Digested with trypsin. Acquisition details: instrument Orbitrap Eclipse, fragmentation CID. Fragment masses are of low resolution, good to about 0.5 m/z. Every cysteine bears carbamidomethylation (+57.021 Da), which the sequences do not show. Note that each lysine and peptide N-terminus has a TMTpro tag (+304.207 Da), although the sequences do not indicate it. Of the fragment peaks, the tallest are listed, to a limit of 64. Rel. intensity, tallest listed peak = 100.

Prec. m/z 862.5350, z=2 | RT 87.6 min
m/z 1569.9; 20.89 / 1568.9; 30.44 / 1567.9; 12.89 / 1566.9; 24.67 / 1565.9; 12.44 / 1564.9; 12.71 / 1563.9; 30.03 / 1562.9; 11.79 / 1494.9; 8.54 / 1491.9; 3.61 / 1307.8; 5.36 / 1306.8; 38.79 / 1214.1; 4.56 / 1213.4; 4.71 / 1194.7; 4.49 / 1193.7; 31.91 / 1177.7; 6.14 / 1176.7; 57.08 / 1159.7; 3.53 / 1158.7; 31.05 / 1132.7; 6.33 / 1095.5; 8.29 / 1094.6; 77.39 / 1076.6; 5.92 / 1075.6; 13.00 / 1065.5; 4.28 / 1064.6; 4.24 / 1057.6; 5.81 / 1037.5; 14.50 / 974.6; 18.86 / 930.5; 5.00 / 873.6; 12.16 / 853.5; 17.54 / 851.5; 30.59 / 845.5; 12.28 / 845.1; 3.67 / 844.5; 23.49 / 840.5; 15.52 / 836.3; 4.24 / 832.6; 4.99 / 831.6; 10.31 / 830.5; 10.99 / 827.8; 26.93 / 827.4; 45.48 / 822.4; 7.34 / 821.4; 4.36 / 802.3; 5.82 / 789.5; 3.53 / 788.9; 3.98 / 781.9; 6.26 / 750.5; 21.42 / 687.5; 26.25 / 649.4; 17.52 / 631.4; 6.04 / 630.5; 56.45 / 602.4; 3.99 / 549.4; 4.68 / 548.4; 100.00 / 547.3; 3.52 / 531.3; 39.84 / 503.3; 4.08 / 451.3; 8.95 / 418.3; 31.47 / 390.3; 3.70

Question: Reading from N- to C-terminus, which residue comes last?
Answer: Lysine [K].

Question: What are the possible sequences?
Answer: LLVGWTTTPK (prob. 0.99)

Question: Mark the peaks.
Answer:
a1	390.3
b1	418.3
y1	451.3
a2	503.3
b2	531.3
y2	548.4
y2+i	549.4
a3	602.4
b3	630.5
y3	649.4
b4	687.5
y4	750.5
y5	851.5
parent-H2O(2+)	853.5
b5	873.6
b6	974.6
y6	1037.5
b7-H2O	1057.6
b7	1075.6
y7	1094.6
y7+i	1095.5
b8-H2O	1158.7
b8-H2O+i	1159.7
b8	1176.7
b8+i	1177.7
y8	1193.7
y8+i	1194.7
y9	1306.8
y9+i	1307.8